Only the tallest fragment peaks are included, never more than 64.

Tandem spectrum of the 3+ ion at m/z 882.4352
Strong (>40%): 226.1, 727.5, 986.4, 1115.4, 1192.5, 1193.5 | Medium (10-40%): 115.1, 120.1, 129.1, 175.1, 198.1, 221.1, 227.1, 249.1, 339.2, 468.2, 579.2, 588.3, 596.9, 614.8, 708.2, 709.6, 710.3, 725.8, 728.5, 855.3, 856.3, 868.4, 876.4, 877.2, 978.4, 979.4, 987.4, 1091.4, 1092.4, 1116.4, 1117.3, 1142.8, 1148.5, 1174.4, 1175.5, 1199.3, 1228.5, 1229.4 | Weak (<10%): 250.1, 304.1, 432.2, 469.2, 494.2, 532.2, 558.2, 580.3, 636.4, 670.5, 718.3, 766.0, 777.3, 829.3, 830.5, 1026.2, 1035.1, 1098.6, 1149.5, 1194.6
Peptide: TFLSEREDLTPQIEMFEFKER, firm
Molecular formula: C118H181N29O38S | Calculated mass: 2644.2843 Da | Explained intensity: 69% | Cleavages seen: 14 of 20 | From protein: Integrator complex subunit 1 (IntS1, Q9W1C5) | Protein positions: 495-515 | Observed mass: 2644.284 Da | Order taken from the database: T1-F2, S4-D8, P11-Q12
Annotated peaks: y1 (175.1); y2 (304.1); y3 (432.2); y4 (579.2); y5 (708.2); y6 (855.3); y7 (986.4); y8 (1115.4); y8++ (558.2); y9 (1228.5); y9++ (614.8); y11++ (727.5); y18++ (1142.8); y19++ (1199.3); b2 (249.1); b8 (978.4); b9 (1091.4); b10 (1192.5); b10++ (596.9); b12++ (709.6); b13++ (766.0); b14++ (830.5); y10-NH3++ (670.5); y11-H2O++ (718.3); b11-H2O++ (636.4); a2 (221.1); prec-H2O+++ (876.4); imm. F (120.1); y4 isotope (580.3); y6 isotope (856.3); b8 isotope (979.4); y7 isotope (987.4); b9 isotope (1092.4); y8 isotope (1116.4); b10 isotope (1193.5); y9 isotope (1229.4)

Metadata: Organisms in this study: Drosophila melanogaster and Homo sapiens. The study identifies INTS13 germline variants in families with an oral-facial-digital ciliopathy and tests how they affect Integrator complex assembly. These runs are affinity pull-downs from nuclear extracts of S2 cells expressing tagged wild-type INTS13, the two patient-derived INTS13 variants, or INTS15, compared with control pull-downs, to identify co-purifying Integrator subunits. Digested with trypsin. The peptides were measured on Orbitrap Fusion. Fragments were measured at unit resolution, so match them within 0.5 m/z.